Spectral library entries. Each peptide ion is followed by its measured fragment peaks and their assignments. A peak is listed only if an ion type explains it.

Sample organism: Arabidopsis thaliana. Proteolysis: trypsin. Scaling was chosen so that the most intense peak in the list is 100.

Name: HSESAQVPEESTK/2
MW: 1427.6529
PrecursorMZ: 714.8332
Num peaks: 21
147.11 5 y1
197.10 4 a2
225.10 30 b2
227.10 4 internal-PE
248.16 12 y2
335.19 17 y3
354.14 4 b3
446.22 3 y4-H2O
464.24 5 y4
512.21 4 b5
622.25 5 b6-H2O
640.27 27 b6
672.31 10 y6-H2O
690.33 100 y6
705.82 40 precursor-H2O^2
721.32 13 b7-H2O
739.33 49 b7
789.39 15 y7
1075.52 20 y10
1204.56 25 y11
1291.59 43 y12
ID confidence: very strong